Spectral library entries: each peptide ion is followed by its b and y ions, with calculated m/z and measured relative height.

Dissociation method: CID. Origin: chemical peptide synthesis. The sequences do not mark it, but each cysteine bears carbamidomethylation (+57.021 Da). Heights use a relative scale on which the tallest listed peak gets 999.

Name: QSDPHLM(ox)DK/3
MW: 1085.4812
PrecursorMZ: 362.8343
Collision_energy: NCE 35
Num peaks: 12
147.113 14 y1
216.098 39 b2
330.163 23 y5++
331.125 349 b3
378.689 999 y6++
413.182 10 b7++
428.178 10 b4
436.203 11 y7++
470.695 33 b8++
479.719 37 y8++
522.259 21 y4
678.321 5 b6

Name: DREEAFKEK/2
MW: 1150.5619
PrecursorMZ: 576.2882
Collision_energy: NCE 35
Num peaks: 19
272.135 12 b2
276.155 20 y2
276.163 20 y4++
301.132 11 b5++
376.203 18 y6++
404.250 77 y3
440.724 37 y7++
503.235 173 b8++
518.775 999 y8++
530.221 69 b4
551.319 167 y4
601.258 40 b5
622.356 17 y5
748.326 74 b6
751.398 31 y6
876.421 54 b7
880.441 8 y7
1005.464 442 b8
1036.542 3 y8

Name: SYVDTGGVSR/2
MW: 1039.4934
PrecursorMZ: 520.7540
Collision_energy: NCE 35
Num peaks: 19
175.119 20 y1
251.103 535 b2
262.151 112 y2
346.172 1 y7++
350.171 234 b3
361.219 26 y3
395.706 88 y8++
418.241 101 y4
465.198 119 b4
475.262 272 y5
477.238 20 y9++
566.246 170 b5
576.310 196 y6
623.267 55 b6
680.289 21 b7
691.337 695 y7
779.357 91 b8
790.405 999 y8
866.389 34 b9

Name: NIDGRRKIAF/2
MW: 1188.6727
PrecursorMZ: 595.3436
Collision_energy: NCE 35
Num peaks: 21
228.134 16 b2
237.123 14 y2
343.161 13 b3
350.207 8 y3
400.183 8 b4
420.744 61 b7++
424.267 999 y7++
477.286 144 b8++
478.302 42 y4
481.780 598 y8++
512.804 332 b9++
538.322 51 y9++
556.284 23 b5
634.404 25 y5
712.385 15 b6
790.505 6 y6
840.480 5 b7
847.526 13 y7
953.564 3 b8
962.553 14 y8
1024.601 5 b9

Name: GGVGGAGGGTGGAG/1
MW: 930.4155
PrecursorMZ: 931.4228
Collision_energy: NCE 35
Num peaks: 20
261.119 2 y4
271.140 1 b4
328.162 4 b5
362.167 21 y5
399.199 13 b6
419.188 42 y6
456.220 20 b7
476.210 153 y7
513.242 61 b8
533.231 629 y8
570.263 60 b9
604.269 214 y9
661.290 317 y10
671.311 173 b10
718.311 999 y11
728.332 114 b11
785.354 166 b12
817.380 319 y12
856.391 774 b13
874.401 36 y13

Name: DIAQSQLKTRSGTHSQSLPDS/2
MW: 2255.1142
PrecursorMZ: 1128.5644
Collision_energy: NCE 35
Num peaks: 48
318.130 5 y3
428.214 10 b4
431.214 9 y4
515.246 8 b5
518.246 2 y5
558.252 2 y11++
571.320 1 b10++
636.302 6 y12++
643.305 15 b6
643.347 15 b12++
646.304 9 y6
686.826 6 y13++
733.336 10 y7
756.389 76 b7
762.400 38 b14++
805.916 24 b15++
807.416 6 y15++
869.945 176 b16++
870.395 176 y8
871.445 23 y16++
884.484 5 b8
913.461 98 b17++
914.961 45 y17++
970.003 815 b18++
971.443 31 y9
978.990 35 y18++
985.531 41 b9
1014.509 50 y19++
1018.530 90 b19++
1028.464 25 y10
1071.051 263 y20++
1076.043 999 b20++
1115.496 24 y11
1141.632 56 b10
1228.664 35 b11
1271.597 44 y12
1285.686 22 b12
1372.645 102 y13
1386.734 40 b13
1500.740 69 y14
1523.792 117 b14
1610.824 33 b15
1613.824 30 y15
1738.883 6 b16
1741.883 8 y16
1825.915 5 b17
1828.915 13 y17
1938.999 10 b18

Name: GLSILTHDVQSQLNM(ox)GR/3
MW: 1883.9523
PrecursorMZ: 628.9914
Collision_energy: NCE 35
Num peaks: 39
232.140 101 y2
247.113 10 y4++
258.145 44 b3
303.655 53 y5++
367.684 98 y6++
371.229 46 b4
379.176 116 y3
411.200 256 y7++
468.761 175 b9++
475.230 160 y8++
484.313 50 b5
493.219 999 y4
532.790 324 b10++
576.306 264 b11++
582.277 56 y10++
585.361 210 b6
606.303 916 y5
640.336 200 b12++
650.807 35 y11++
696.878 563 b13++
701.331 180 y12++
722.420 36 b7
734.361 244 y6
753.899 120 b14++
757.873 171 y13++
814.415 121 y14++
821.393 464 y7
827.417 271 b15++
837.446 96 b8
855.928 53 b16++
857.931 262 y15++
914.473 40 y16++
936.515 308 b9
949.452 86 y8
1048.520 7 y9
1064.573 189 b10
1151.605 34 b11
1279.664 13 b12
1392.748 1 b13

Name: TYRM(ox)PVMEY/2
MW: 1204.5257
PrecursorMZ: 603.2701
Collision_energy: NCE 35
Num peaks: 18
182.081 75 y1
265.118 14 b2
311.124 73 y2
382.692 18 b6++
421.219 58 b3
442.164 236 y3
448.212 61 b7++
471.215 17 y7++
512.733 999 b8++
541.233 14 y4
568.255 105 b4
638.285 49 y5
665.308 7 b5
764.376 341 b6
785.321 21 y6
895.416 376 b7
941.422 73 y7
1024.459 150 b8

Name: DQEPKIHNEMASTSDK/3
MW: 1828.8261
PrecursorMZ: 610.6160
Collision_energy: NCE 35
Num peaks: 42
175.090 1 y3++
244.093 271 b2
262.140 22 y2
269.129 1 y5++
304.648 8 y6++
349.172 37 y3
356.187 78 b6++
370.168 5 y7++
373.135 158 b3
424.717 94 b7++
434.689 2 y8++
450.219 65 y4
481.738 226 b8++
491.711 44 y9++
537.251 197 y5
546.259 251 b9++
560.240 233 y10++
598.283 128 b5
608.289 3 y6
611.780 1 b10++
616.782 39 y11++
647.298 59 b11++
680.830 75 y12++
690.814 17 b12++
711.367 76 b6
729.356 999 y13++
739.329 357 y7
741.338 25 b13++
784.854 966 b14++
793.878 464 y14++
842.368 221 b15++
848.426 141 b7
868.372 169 y8
962.469 12 b8
982.415 167 y9
1091.512 10 b9
1119.474 47 y10
1222.552 4 b10
1232.558 26 y11
1293.589 3 b11
1360.653 2 y12
1380.621 2 b12

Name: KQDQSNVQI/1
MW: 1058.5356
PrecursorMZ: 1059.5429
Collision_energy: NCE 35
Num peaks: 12
359.229 5 y3
372.188 81 b3
473.272 12 y4
500.246 60 b4
560.304 5 y5
587.278 84 b5
688.362 135 y6
701.321 155 b6
800.390 999 b7
803.389 35 y7
928.448 735 b8
931.448 93 y8

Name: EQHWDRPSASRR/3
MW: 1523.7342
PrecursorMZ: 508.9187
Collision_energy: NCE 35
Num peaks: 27
166.114 15 y2++
175.119 161 y1
198.087 4 b3++
258.108 40 b2
291.127 1 b4++
331.220 17 y2
337.191 98 y6++
395.167 169 b3
415.241 999 y7++
418.252 47 y3
426.691 57 b6++
472.755 350 y8++
475.217 40 b7++
489.289 231 y4
518.733 27 b8++
554.252 14 b9++
565.794 468 y9++
576.321 28 y5
581.247 43 b4
597.768 31 b10++
634.324 554 y10++
673.374 91 y6
675.819 315 b11++
696.274 167 b5
698.353 126 y11++
829.475 8 y7
852.375 24 b6

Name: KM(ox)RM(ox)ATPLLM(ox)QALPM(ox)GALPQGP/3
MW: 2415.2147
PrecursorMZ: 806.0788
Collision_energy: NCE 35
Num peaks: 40
276.138 1 b2
290.141 1 b4++
301.151 3 y3
376.183 3 b6++
398.203 143 y4
432.239 1 b3
481.252 7 b8++
511.287 18 y5
537.794 10 b9++
579.274 6 b4
582.325 2 y6
611.311 11 b10++
639.346 4 y7
650.311 3 b5
675.341 18 b11++
710.859 29 b12++
751.359 5 b6
767.401 115 b13++
786.381 7 y8
815.927 2 b14++
848.412 1 b7
883.434 61 y9
889.445 12 b15++
917.956 3 b16++
953.474 65 b17++
961.496 14 b8
996.518 18 y10
1010.017 999 b18++
1058.543 19 b19++
1067.555 12 y11
1074.580 3 b9
1122.572 265 b20++
1144.567 1 y21++
1151.083 132 b21++
1195.614 4 y12
1221.615 1 b10
1342.649 2 y13
1349.674 3 b11
1455.733 2 y14
1665.870 3 y16

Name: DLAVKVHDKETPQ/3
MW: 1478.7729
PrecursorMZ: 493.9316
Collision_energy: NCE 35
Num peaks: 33
147.076 41 y1
229.118 153 b2
244.129 152 y2
264.163 1 b5++
300.155 52 b3
345.177 10 y3
359.174 5 y6++
382.227 28 b7++
399.224 15 b4
427.704 30 y7++
439.740 46 b8++
474.219 24 y4
477.238 89 y8++
503.788 7 b9++
527.319 7 b5
541.285 72 y9++
568.309 17 b10++
590.820 211 y10++
602.314 23 y5
618.833 135 b11++
626.338 999 y11++
626.387 999 b6
667.359 110 b12++
682.880 9 y12++
717.341 40 y6
763.446 3 b7
854.400 22 y7
878.473 2 b8
953.469 11 y8
1006.568 1 b9
1081.564 1 y9
1135.611 1 b10
1236.658 1 b11

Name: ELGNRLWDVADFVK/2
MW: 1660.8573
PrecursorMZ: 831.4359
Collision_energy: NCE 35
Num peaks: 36
243.134 9 b2
246.181 40 y2
300.155 7 b3
393.250 288 y3
397.208 13 y7++
414.198 13 b4
435.235 11 b7++
490.248 15 y8++
492.749 13 b8++
508.277 116 y4
542.283 85 b9++
570.299 82 b5
577.801 41 b10++
579.314 173 y5
635.315 166 b11++
678.382 760 y6
681.862 68 y11++
683.383 136 b6
708.849 112 b12++
710.373 116 y12++
758.383 98 b13++
766.915 481 y13++
793.409 198 y7
869.463 173 b7
979.488 74 y8
984.490 999 b8
1083.558 201 b9
1092.572 100 y9
1154.595 190 b10
1248.674 16 y10
1269.622 634 b11
1362.716 8 y11
1416.691 246 b12
1419.738 48 y12
1515.759 245 b13
1532.822 14 y13